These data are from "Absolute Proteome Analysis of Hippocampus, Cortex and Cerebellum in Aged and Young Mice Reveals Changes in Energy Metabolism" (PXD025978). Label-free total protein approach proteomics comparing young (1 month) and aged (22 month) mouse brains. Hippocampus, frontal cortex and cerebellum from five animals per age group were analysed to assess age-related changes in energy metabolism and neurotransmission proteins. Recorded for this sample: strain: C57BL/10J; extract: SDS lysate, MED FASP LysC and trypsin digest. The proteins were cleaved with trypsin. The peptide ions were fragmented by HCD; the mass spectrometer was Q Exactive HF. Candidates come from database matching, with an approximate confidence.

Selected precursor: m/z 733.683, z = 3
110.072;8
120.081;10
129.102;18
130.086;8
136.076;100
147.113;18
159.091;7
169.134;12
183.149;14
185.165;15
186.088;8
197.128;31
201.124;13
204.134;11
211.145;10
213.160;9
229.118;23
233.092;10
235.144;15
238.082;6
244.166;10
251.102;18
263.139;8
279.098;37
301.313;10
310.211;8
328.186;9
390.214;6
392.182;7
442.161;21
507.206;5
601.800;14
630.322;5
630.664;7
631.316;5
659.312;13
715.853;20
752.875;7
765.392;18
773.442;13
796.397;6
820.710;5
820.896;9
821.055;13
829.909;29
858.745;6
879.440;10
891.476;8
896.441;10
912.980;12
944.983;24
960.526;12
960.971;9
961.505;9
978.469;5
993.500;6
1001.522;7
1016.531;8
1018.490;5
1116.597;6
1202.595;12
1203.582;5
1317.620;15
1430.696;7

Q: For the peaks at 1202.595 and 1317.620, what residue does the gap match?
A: The gap amounts to 115.025; the matching residue is aspartate (D) at residue mass 115.027.

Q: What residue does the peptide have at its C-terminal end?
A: Lysine [K].

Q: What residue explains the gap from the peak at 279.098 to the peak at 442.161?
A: A residue mass of 163.063, that of tyrosine (Y), matches the observed gap of 163.063.

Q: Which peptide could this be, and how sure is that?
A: YDYVEVIDGENEGGRLWGK
Confidence in the match: confident, 99%

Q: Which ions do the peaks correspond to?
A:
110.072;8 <?>
120.081;10 <?>
129.102;18 <y1-18>
130.086;8 <y1-17>
136.076;100 <immonium Y>
147.113;18 <y1>
159.091;7 <immonium W>
169.134;12 <?>
183.149;14 <?>
185.165;15 <VI-28 internal>
186.088;8 <?>
197.128;31 <?>
201.124;13 <VE-28 internal>
204.134;11 <y2>
211.145;10 <?>
213.160;9 <VI internal>
229.118;23 <VE internal>
233.092;10 <?>
235.144;15 <YV-28 internal>
238.082;6 <?>
244.166;10 <?>
251.102;18 <a2>
263.139;8 <YV internal>
279.098;37 <b2>
301.313;10 <?>
310.211;8 <?>
328.186;9 <VEV internal>
390.214;6 <y3>
392.182;7 <YVE internal>
442.161;21 <b3>
507.206;5 <DYVE internal>
601.800;14 <y11^2>
630.322;5 <?>
630.664;7 <?>
631.316;5 <?>
659.312;13 <y12^2>
715.853;20 <y13^2>
752.875;7 <?>
765.392;18 <y14^2>
773.442;13 <y7>
796.397;6 <?>
820.710;5 <?>
820.896;9 <y15-18^2>
821.055;13 <?>
829.909;29 <y15^2>
858.745;6 <?>
879.440;10 <y16^2>
891.476;8 <?>
896.441;10 <?>
912.980;12 <?>
944.983;24 <?>
960.526;12 <?>
960.971;9 <y17^2>
961.505;9 <?>
978.469;5 <?>
993.500;6 <?>
1001.522;7 <?>
1016.531;8 <y9>
1018.490;5 <y18^2>
1116.597;6 <?>
1202.595;12 <y11>
1203.582;5 <?>
1317.620;15 <y12>
1430.696;7 <y13>